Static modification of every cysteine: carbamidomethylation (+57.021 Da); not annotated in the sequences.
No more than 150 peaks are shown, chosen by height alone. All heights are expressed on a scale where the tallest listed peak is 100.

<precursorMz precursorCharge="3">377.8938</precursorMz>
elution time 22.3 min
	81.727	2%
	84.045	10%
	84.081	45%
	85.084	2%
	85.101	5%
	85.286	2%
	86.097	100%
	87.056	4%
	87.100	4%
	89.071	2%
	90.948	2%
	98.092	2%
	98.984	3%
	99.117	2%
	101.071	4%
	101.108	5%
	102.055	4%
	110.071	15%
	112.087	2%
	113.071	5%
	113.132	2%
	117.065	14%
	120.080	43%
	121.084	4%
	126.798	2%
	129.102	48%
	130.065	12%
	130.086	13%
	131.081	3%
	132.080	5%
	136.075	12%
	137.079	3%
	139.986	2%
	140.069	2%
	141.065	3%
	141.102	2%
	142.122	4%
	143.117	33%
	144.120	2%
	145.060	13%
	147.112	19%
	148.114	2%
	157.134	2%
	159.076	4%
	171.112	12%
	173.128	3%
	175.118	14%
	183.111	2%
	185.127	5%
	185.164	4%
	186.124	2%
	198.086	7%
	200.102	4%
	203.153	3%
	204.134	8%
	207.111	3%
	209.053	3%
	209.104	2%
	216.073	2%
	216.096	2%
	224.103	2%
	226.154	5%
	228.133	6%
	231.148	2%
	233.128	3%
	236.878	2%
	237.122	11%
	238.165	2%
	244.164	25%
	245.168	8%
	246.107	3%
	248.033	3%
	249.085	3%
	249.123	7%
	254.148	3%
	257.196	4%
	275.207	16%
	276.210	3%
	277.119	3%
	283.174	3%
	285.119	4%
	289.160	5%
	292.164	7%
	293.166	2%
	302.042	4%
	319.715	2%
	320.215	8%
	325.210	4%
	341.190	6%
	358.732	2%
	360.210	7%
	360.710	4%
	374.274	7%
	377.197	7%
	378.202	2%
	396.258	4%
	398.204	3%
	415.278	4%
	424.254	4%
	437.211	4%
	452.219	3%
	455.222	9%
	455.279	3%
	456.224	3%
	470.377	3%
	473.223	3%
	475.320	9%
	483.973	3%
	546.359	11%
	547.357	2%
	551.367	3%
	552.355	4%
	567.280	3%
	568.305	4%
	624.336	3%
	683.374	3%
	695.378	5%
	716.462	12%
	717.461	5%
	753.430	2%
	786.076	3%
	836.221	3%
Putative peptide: SGTGLGLATVKK (0.99)
Modifications: none
Theoretical neutral mass: 1130.6659 Da
Precursor mass error: -5.6 ppm
Matched intensity: 45%
Bonds covered: 9 of 11
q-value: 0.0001
Protein match: histidine kinase (NITMOv2_0569, A0A0K2G7U8)
Residues: 569-580
Species: Nitrospira moscoviensis
Neutral mass: 1130.660 Da
What each peak is:
* 84.081 = imm(K-NH3)
* 85.084 = imm(K-NH3) isotope
* 86.097 = imm(L/I)
* 87.100 = imm(L/I) isotope
* 101.108 = imm(K)
* 117.065 = a2
* 129.102 = y1-H2O
* 130.086 = y1-NH3
* 145.060 = b2
* 147.112 = y1
* 148.114 = y1 isotope
* 198.086 = internal-GTG-H2O
* 216.096 = internal-GTG
* 228.133 = internal-GLG
* 238.165 = y4++
* 246.107 = b3
* 257.196 = y2-H2O
* 275.207 = y2
* 276.210 = y2 isotope
* 285.119 = b4-H2O
* 358.732 = y7++
* 374.274 = y3
* 398.204 = b5-H2O
* 415.278 = y8++
* 455.222 = b6-H2O
* 456.224 = b6-H2O isotope
* 475.320 = y4
* 546.359 = y5
* 568.305 = b7-H2O
* 716.462 = y7
* 717.461 = y7 isotope

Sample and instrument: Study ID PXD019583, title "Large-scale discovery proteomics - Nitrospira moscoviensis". The specimen is from Nitrospira moscoviensis. Digest: trypsin. Instrument: Q Exactive.